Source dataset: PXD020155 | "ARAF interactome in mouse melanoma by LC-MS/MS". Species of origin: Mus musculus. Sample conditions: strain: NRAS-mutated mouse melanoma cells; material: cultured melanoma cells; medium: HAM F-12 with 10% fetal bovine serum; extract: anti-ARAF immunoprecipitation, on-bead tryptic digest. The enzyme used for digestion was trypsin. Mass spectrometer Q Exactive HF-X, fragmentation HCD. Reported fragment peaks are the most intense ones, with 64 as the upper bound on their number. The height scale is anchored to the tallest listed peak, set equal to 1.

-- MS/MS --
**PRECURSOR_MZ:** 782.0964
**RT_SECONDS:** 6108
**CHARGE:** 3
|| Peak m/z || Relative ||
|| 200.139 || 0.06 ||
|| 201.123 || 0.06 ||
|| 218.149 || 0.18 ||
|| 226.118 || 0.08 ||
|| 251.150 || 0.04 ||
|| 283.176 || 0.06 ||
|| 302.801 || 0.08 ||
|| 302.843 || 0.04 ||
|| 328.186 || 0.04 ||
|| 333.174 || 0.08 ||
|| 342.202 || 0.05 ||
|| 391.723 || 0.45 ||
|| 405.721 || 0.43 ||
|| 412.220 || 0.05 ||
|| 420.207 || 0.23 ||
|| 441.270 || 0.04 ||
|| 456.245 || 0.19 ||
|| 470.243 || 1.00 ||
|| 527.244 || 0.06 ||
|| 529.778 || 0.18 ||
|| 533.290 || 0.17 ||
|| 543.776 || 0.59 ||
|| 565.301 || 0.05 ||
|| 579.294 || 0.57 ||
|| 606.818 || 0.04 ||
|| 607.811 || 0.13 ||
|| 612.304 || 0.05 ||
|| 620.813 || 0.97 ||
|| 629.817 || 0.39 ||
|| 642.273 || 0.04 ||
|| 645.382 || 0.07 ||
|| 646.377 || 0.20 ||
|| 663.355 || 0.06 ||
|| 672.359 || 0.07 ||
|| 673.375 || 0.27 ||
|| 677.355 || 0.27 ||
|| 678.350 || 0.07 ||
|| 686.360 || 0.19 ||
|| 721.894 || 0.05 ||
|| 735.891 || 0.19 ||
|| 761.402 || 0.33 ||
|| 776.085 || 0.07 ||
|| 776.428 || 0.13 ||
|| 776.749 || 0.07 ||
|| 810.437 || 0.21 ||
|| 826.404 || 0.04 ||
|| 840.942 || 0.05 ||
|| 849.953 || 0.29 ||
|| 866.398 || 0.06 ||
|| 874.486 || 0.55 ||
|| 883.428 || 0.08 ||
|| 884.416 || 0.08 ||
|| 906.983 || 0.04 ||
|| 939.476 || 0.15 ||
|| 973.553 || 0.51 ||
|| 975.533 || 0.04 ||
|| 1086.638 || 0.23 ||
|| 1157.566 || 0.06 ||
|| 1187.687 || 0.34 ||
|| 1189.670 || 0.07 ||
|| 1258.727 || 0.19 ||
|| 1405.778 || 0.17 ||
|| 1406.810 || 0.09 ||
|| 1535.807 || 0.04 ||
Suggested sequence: LARFNAHEFATLVIDILSDAK, almost certain
Mass error: +3.7 ppm
Bond coverage: 14 of 20
From protein: ARF GTPase-activating protein GIT2 (Git2, Q9JLQ2)
Location: 333-353
Taxon: Mus musculus
Order not shown by the fragments: L1-A6, A20-K21
Ions assigned:
y2-H2O	200.139
y2-NH3	201.123
y2	218.149
b6-H2O^2+	328.186
y3	333.174
int IDI	342.202
b7^2+	405.721
y4	420.207
int LVID	441.270
b8^2+	470.243
y5	533.290
b9^2+	543.776
b10^2+	579.294
b11-H2O^2+	620.813
b11^2+	629.817
a6	645.382
y6	646.377
b6	673.375
b12-H2O^2+	677.355
b12^2+	686.360
b13^2+	735.891
y7	761.402
prec-H2O^3+	776.085
b7	810.437
b15-H2O^2+	840.942
b15^2+	849.953
y8	874.486
b8	939.476
y9	973.553
y10	1086.638
y11	1187.687
y12	1258.727
y13	1405.778